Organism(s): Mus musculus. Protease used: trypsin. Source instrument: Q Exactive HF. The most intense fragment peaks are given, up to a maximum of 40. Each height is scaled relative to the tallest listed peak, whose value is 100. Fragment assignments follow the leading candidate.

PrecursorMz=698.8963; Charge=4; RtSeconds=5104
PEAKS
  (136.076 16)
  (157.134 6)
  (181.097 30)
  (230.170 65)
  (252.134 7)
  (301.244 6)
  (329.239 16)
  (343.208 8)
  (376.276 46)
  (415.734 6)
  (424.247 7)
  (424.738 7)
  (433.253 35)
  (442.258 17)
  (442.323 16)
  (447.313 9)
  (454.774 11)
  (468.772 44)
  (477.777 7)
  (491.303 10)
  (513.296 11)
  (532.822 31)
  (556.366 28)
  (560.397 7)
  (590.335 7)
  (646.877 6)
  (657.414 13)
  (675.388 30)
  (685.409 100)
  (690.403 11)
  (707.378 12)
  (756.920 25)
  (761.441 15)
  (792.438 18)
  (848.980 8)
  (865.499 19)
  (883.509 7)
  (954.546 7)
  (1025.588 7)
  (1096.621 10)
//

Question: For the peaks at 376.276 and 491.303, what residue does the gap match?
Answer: The step is 115.027; aspartate (D) has residue mass 115.027 and matches it.

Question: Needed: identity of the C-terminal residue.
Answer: K, lysine.

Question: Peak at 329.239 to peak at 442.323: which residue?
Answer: The gap is 113.084, which matches leucine or isoleucine (L/I), residue mass 113.084.

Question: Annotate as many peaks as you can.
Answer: 136.076 (imm. Y), 230.170 (cleaved tag), 301.244 (a1), 329.239 (b1), 376.276 (y1), 442.323 (b2), 491.303 (y2), 532.822 (y5^2+), 556.366 (b3), 590.335 (y6^2+), 646.877 (y7^2+), 657.414 (a4), 675.388 (y8^2+), 685.409 (b4), 707.378 (y4), 756.920 (y9^2+), 792.438 (y10^2+), 848.980 (y11^2+), 865.499 (b6-18), 883.509 (b6), 954.546 (b7), 1025.588 (b8), 1096.621 (b9)

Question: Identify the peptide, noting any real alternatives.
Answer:
  (tmt)-VINEPTAAALAYGLDK(tmt)SEDK(tmt) | 99%

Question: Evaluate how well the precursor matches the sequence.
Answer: Theoretical m/z = 698.8967, thus error = -0.5 ppm.

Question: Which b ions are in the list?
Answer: b1, b2, b3, b4, b6, b7, b8 and b9.

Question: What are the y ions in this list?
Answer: y1, y2, y4, y5, y6, y7, y8, y9, y10 and y11.

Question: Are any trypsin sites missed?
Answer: Cleavage did not occur after K16; the total is 1.